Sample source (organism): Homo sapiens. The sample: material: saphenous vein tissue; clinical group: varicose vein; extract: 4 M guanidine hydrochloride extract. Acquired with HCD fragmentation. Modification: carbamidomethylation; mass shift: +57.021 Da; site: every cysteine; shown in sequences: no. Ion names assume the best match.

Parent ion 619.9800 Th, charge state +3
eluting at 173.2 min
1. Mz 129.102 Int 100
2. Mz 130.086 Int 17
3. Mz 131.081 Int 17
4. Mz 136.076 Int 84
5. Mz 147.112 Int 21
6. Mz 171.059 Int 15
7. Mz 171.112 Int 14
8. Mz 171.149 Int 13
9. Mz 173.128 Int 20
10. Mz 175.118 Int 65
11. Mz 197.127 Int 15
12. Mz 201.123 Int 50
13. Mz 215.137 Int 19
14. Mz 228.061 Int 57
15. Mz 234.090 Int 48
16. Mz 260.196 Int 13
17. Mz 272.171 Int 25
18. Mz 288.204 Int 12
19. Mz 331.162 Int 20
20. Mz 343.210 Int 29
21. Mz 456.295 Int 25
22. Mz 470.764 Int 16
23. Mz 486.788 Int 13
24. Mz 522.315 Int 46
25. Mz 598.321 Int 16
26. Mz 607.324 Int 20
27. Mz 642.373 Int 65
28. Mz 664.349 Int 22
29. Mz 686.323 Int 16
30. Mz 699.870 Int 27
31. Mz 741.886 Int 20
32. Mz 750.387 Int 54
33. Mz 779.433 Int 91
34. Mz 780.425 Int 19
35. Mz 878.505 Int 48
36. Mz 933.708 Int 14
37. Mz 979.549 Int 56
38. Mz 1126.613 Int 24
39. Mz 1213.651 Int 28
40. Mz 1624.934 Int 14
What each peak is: 175.118 = y1, 272.171 = y2, 343.210 = y3, 456.295 = y4, 642.373 = y5, 779.433 = y6, 878.505 = y7, 979.549 = y8, 1126.613 = y9, 1213.651 = y10, 607.324 = y10^2+, 664.349 = y11^2+, 699.870 = y12^2+, 750.387 = y13^2+, 598.321 = y10-H2O^2+, 741.886 = y13-NH3^2+, 228.061 = b2-H2O, 331.162 = a3, 173.128 = int TV-CO, 197.127 = int IT-H2O, 201.123 = int TV, 215.137 = int IT
Proposed peptides:
- [+43.0058]-SDITANSFTVHWIAPR, confident
PTMs: carbamylation on the N-terminus
Calculated mass: 1856.9169 Da
Precursor error: +0.7 ppm
Share of listed intensity explained: 62%
Bonds covered: 13 of 15
Species: Homo sapiens
Residues whose order the peaks leave open: S1-I3